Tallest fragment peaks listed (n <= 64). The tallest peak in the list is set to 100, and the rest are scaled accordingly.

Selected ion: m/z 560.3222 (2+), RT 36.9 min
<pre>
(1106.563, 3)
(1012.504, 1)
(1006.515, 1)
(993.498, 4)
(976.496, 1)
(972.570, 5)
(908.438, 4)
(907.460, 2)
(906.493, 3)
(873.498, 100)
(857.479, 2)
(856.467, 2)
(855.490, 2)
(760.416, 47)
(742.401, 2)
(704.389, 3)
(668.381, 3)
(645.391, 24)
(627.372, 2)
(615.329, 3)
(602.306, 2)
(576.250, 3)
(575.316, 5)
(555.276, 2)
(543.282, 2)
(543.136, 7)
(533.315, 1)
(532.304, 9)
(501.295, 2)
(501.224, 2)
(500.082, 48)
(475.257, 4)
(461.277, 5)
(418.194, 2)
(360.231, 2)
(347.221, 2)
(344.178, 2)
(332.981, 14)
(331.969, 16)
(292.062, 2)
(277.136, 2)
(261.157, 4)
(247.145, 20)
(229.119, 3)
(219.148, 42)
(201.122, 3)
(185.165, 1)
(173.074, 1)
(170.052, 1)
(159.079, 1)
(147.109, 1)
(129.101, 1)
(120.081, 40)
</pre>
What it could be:
1. FVIDIANSLK 0.99
Chemical formula: C52H86N12O15
Monoisotopic mass: 1118.6336 Da
Error: -3.3 ppm
Share of listed intensity explained: 67%
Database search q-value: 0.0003
Measured neutral mass: 1118.630 Da
Order not fixed by the main ion series: N7-K10
Peak assignments: 120.081 imm F; 129.101 y1-H2O; 201.122 int(SL); 219.148 a2; 229.119 int(ID); 247.145 b2; 360.231 b3; 461.277 y4; 475.257 b4; 532.304 y5; 627.372 y6-H2O; 645.391 y6; 742.401 y7-H2O; 760.416 y7; 855.490 y8-H2O; 856.467 y8-NH3; 873.498 y8; 972.570 y9

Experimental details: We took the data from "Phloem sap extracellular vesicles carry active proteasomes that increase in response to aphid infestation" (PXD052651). Sampled organism(s): Cucumis melo var. momordica. Phloem sap EVs purified, processed by automated SP3 on carboxylate magnetic beads, trypsin digested; nanoLC C18 60 min gradient on TripleTOF 6600plus, data-dependent acquisition. Recorded for this sample: material: phloem sap extracellular vesicles. The proteins underwent trypsin digestion. Acquisition was done on TripleTOF 5600.